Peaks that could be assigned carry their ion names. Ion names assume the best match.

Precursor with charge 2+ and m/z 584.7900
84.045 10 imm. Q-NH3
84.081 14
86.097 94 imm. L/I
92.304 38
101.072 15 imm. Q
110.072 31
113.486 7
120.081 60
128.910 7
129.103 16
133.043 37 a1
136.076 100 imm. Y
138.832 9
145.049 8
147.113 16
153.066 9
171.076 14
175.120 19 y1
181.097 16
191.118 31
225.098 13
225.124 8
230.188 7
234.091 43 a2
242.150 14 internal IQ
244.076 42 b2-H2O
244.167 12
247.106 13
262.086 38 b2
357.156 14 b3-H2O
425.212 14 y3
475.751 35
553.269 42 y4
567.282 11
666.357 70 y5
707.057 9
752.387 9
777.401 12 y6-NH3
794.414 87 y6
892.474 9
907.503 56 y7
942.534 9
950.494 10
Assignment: C[Carbamidomethyl]TIQLQSYR (0.90)
PTMs: carbamidomethylation on C1; Chemical formula: C49H81N15O16S; Calculated monoisotopic mass: 1167.5706 Da; Mass error: -4.4 ppm; Intensity explained: 63%; Backbone bonds with an ion: 6 of 8; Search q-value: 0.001; Protein match: Probable proton-coupled zinc antiporter SLC30A4 (Slc30a4, O35149); Protein positions: 407-415; Protein's organism: Mus musculus; Precursor neutral mass: 1167.565 Da; Stretches of unproven order: C1-T2, S7-Y8

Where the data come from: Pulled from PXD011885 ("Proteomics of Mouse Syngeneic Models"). The sample was sourced from Mus musculus. Recorded for this sample: strain: CT26; tumor type: colorectal cancer; extract: membrane-enriched fraction. Cleavage enzyme: trypsin. Mass spectrometer Q Exactive, fragmentation HCD.